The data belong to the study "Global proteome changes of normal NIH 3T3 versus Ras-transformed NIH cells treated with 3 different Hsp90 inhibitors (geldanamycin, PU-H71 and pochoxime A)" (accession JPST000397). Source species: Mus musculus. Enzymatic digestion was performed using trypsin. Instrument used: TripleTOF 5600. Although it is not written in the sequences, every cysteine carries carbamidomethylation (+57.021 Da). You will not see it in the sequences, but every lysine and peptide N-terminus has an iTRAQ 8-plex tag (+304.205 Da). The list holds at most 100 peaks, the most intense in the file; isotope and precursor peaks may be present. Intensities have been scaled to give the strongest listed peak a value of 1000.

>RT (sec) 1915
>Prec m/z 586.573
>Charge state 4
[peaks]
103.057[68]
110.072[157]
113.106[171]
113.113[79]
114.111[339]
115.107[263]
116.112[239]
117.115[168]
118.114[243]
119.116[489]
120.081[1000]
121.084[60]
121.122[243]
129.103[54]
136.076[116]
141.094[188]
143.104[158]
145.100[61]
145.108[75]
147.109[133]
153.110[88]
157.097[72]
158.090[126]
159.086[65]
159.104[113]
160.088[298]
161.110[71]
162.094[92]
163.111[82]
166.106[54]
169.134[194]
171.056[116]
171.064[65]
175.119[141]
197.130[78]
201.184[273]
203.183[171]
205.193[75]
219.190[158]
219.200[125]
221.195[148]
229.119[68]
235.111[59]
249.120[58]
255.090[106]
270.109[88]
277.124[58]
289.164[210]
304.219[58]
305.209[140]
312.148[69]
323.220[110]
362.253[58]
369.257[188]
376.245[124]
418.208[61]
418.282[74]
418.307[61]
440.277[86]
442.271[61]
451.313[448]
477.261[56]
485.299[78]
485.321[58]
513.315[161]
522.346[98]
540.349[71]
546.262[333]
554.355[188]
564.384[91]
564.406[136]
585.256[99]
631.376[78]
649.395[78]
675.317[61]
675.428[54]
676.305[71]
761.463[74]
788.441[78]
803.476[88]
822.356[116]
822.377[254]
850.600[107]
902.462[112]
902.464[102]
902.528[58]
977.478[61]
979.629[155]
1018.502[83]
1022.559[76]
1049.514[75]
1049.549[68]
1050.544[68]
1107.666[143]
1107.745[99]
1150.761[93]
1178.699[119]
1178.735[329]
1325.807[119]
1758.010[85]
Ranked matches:
1. KIEQAFPVFEGAEGGR: 0.99
PTMs: only the fixed ones | Elemental formula: C92[13C]14H167N27[15N]2O30 | Calculated mass: 2342.2844 Da | Bond coverage: 12 of 15 | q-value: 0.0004 | Protein match: Gag protein (gag, Q7TQ39) | Protein positions: 231-246 | Taxon: Mus musculus | Observed mass: 2342.263 Da | Order not shown by the fragments: P7-V8, G11-A12
Labelled peaks:
- reporter ion, 119.12
- reporter ion, 114.11
- y(6), 546.26
- b(5), 1178.74
- reporter ion, 115.11
- y(8), 822.38
- reporter ion, 121.12
- reporter ion, 118.11
- reporter ion, 116.11
- y(3), 289.16
- b(1) 2+, 369.26
- b(4) 2+, 554.36
- reporter ion, 113.11
- reporter ion, 117.12
- b(3), 979.63
- y(1), 175.12
- y(1)-NH3, 158.09
- b(6), 1325.81
- b(2), 850.60
- y(10), 1018.50
- reporter ion, 113.11
- b(8) 2+, 761.46
- y(4), 418.21
- y(7), 675.32